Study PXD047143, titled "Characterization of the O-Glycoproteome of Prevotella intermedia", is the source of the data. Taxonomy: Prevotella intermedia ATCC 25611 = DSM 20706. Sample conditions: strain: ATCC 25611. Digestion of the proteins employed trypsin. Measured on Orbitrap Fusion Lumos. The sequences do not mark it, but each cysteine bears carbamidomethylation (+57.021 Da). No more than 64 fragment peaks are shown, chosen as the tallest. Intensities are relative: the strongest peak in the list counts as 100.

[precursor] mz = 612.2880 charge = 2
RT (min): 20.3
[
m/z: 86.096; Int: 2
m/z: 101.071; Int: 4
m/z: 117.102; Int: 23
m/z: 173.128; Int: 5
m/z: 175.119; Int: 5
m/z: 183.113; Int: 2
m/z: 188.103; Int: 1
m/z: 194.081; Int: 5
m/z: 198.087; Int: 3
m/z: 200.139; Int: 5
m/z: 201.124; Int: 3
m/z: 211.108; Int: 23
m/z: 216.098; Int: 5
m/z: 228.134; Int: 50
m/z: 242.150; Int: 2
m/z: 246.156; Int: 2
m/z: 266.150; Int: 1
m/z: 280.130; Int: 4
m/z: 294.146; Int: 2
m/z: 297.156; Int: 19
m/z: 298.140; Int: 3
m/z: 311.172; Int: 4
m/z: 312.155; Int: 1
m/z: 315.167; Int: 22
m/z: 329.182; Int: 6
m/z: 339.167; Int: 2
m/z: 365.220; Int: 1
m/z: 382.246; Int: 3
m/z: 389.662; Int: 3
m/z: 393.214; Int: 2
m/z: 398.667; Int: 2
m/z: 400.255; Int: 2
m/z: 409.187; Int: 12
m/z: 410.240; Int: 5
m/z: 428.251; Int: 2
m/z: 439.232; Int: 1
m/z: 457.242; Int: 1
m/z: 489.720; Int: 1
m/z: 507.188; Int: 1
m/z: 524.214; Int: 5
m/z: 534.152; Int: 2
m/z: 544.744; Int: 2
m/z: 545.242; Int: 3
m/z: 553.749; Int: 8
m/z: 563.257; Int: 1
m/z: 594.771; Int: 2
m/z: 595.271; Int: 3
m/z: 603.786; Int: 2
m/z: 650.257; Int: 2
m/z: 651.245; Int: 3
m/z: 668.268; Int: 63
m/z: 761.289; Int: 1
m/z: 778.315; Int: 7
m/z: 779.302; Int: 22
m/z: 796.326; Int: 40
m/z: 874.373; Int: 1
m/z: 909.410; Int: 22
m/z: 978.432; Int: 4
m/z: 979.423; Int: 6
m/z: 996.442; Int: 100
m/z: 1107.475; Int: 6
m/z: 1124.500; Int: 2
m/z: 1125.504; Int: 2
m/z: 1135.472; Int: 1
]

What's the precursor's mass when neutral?
Neutral mass: 1222.561 Da; formula: (m/z − 1.00728) × 2.

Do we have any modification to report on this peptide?
Yes, as follows: dioxidation on M9.

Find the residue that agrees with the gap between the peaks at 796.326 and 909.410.
The peaks are 113.084 apart, matching leucine or isoleucine (L/I) with residue mass 113.084.

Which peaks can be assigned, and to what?
- 86.096: imm. L/I
- 101.071: imm. Q
- 173.128: int. SL-CO
- 175.119: y1+
- 183.113: int. SL-H2O
- 188.103: int. QS-CO
- 198.087: int. QS-H2O
- 200.139: a2+
- 201.124: int. SL
- 211.108: b2-NH3+
- 216.098: int. QS
- 228.134: b2+
- 242.150: int. LQ
- 246.156: y2+
- 297.156: b3-H2O+
- 298.140: b3-NH3+
- 311.172: int. QSL-H2O
- 315.167: b3+
- 329.182: int. QSL
- 389.662: y7-H2O++
- 398.667: y7++
- 400.255: a4+
- 409.187: y3+
- 410.240: b4-H2O+
- 428.251: b4+
- 457.242: int. QSLQ
- 489.720: y9-H2O++
- 507.188: y4-NH3+
- 524.214: y4+
- 553.749: y10-H2O++
- 650.257: y6-H2O+
- 651.245: y6-NH3+
- 668.268: y6+
- 778.315: y7-H2O+
- 779.302: y7-NH3+
- 796.326: y7+
- 909.410: y8+
- 979.423: y9-NH3+
- 996.442: y9+
- 1107.475: y10-NH3+
- 1124.500: y10+
- 1125.504: y10+ iso1

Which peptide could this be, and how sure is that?
VQSLQGSDM(+31.99)AR
Probability: 0.85
Lower-ranked matches: other - 0.15

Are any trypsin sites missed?
No site was missed.

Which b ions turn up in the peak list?
b2, b3 and b4.

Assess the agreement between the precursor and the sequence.
The error is +0.2 ppm relative to the theoretical m/z of 612.2879.